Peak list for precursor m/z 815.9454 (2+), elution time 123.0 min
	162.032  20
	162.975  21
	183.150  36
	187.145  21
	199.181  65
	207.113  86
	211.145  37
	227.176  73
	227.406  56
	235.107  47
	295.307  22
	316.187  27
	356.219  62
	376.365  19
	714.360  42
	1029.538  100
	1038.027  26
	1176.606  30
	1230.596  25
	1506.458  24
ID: LLEVFPSWQSKPSL (confidence 90%)
Calculated monoisotopic mass: 1629.8766 Da; Explained intensity: 48%; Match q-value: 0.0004; Precursor neutral mass: 1629.876 Da
Peak identities: 199.181 a2; 227.176 b2; 316.187 y3; 356.219 b3; 714.360 PSWQSK internal; 1029.538 y9; 1176.606 y10

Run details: Derived from Streptococcus pneumoniae D39. Sample details: strain: D39; material: cell lysate; medium: C+Y medium; time: exponential phase (OD600 0.2); extract: GFP-Trap pull-down. Protein digestion was performed with trypsin. Source instrument: Orbitrap Exploris 480.